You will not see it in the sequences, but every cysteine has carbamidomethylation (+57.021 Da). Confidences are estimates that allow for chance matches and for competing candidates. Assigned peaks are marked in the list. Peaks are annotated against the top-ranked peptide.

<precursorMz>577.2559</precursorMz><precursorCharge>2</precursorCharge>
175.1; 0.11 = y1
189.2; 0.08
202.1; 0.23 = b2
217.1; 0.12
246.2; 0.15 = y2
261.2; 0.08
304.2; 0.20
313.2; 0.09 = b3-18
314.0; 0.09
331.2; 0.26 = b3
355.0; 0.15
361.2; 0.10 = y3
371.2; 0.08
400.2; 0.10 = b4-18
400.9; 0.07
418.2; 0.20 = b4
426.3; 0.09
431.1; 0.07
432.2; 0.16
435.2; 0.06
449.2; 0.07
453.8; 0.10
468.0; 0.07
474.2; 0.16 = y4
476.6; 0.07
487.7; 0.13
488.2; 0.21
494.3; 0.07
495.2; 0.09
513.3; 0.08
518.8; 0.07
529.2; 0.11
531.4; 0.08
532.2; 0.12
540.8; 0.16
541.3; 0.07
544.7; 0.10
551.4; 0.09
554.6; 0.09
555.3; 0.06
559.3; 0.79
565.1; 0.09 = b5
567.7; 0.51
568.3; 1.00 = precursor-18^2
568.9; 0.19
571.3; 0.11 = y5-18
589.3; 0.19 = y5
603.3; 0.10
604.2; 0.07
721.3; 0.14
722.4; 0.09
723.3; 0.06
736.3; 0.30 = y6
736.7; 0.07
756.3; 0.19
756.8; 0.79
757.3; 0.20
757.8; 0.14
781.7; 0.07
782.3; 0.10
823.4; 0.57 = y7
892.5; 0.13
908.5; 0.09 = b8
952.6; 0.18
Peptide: NSESFDLDAR
Conf.: 0.99
Next best: none in contention
Mods: none
Formula: C47H72N14O20
Matched intensity: 35%
Organism: Prymnesium parvum
Observed mass: 1152.497 Da
Residues whose order the peaks leave open: N1-S2

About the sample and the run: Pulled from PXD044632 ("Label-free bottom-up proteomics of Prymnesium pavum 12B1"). Sample origin: Prymnesium parvum. Recorded for this sample: strain: 12B1; material: lyophilized cell pellet; extract: tryptic peptides (urea/SDS lysate). The sample was digested using trypsin. MS2 spectra: CID, acquired on Orbitrap Fusion. Fragment tolerance: 0.5 m/z.